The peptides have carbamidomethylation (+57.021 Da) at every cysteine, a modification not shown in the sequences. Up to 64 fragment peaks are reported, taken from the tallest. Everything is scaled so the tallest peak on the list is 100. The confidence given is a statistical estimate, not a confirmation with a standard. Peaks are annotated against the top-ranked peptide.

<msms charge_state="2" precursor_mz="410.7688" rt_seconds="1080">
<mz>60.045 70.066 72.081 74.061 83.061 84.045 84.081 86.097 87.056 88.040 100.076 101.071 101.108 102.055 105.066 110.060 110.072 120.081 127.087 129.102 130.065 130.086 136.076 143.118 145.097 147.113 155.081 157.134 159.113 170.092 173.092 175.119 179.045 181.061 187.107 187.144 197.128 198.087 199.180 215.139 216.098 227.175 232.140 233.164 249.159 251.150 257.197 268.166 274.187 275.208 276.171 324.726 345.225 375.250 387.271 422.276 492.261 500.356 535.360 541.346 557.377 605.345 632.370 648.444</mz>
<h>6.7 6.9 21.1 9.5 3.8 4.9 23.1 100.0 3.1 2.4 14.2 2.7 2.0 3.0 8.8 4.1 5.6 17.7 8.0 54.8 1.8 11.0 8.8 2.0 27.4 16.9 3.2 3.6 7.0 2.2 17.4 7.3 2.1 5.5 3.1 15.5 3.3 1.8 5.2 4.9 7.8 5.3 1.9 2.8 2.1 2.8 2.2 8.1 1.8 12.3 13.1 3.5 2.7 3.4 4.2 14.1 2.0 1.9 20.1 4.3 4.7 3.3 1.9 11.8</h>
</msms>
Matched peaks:
* 147.113 = y1
* 275.208 = y2
* 422.276 = y3
* 535.360 = y4
* 648.444 = y5
* 324.726 = y5 2+
* 375.250 = y6 2+
* 173.092 = b2
* 129.102 = y1-H2O
* 130.086 = y1-NH3
* 257.197 = y2-H2O
* 155.081 = b2-H2O
* 268.166 = b3-H2O
* 145.097 = a2
* 187.144 = int(TI-CO)
* 197.128 = int(TI-H2O)
* 199.180 = int(IL-CO)
* 215.139 = int(TI)
* 227.175 = int(IL)
* 276.171 = int(FK)
* 74.061 = imm(T)
* 84.081 = imm(K-NH3)
* 86.097 = imm(L/I)
* 101.108 = imm(K)
* 120.081 = imm(F)
Peptide: ATILFKK
Confidence: 0.99
PTMs: none
Molecular formula: C40H69N9O9
Calculated mass: 819.5218 Da
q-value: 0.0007
Species: Acetivibrio thermocellus
Neutral mass: 819.523 Da
Order not shown by the fragments: none

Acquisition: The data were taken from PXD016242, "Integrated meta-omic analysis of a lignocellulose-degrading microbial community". Conditions of this sample: organism: SEM1b microbial consortium (Ruminiclostridium thermocellum, Coprothermobacter proteolyticus, Methanothermobacter thermautotrophicus and others); material: cells from culture; medium: spruce cellulose medium; time: 23 h. The digest was prepared with trypsin. The measurements used Q Exactive as the mass spectrometer and HCD for fragmentation.